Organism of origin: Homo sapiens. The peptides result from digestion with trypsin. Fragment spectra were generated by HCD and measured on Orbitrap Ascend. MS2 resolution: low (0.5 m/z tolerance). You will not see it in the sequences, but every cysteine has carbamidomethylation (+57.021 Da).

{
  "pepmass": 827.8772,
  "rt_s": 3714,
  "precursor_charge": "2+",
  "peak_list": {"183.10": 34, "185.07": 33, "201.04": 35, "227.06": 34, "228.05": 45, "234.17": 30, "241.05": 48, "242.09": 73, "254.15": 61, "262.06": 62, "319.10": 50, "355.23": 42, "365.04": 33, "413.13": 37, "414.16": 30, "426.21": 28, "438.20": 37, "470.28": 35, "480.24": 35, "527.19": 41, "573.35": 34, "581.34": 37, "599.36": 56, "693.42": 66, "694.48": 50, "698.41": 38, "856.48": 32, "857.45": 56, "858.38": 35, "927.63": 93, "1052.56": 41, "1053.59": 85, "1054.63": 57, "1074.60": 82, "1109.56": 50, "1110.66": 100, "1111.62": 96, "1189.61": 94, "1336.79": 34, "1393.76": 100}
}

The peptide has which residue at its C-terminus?
K, that is, lysine.

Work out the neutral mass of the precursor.
The expression (m/z − 1.00728) × 2 evaluates to 1653.740 Da.

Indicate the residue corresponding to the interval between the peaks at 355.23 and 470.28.
Between the peaks lies a gap of 115.05, matching aspartate (D), for which the residue mass is 115.03.

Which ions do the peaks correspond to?
242.09 y2 +SK[Label:13C(6)15N(2)] | 355.23 y3 +I | 470.28 y4 +D | 599.36 y5 +E | 698.41 y6 +V | 927.63 y9 +TGA | 1074.60 y10 +F | 1189.61 y11 +D | 1336.79 y12 +F | 1393.76 y13 +G | 262.06 b2 +TC | 319.10 b3 +G | 234.17 a2 | 438.20 a4 | 581.34 b5 or y5-H2O

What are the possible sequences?
  TCGFDFTGAVEDISK[Label:13C(6)15N(2)] - 0.99

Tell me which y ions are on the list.
y2, y3, y4, y5, y6, y9, y10, y11, y12 and y13.